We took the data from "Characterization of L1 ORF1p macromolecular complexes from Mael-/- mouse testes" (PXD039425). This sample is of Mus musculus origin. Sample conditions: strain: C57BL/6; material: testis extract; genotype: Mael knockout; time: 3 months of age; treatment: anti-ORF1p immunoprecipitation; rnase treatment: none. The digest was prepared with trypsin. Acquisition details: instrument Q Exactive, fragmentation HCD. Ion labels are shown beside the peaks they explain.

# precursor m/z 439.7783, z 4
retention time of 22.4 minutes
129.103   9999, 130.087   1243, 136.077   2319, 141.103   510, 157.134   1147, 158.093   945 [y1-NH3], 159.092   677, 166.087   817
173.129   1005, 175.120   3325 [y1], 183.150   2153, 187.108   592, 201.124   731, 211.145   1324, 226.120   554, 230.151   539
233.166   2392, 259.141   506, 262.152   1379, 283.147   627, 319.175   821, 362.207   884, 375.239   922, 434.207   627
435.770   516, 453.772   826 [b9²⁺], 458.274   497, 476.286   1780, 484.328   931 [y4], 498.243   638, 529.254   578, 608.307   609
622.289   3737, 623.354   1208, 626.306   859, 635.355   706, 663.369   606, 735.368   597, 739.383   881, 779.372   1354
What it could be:
1. RIAPRPASGPIRPIVR (0.60)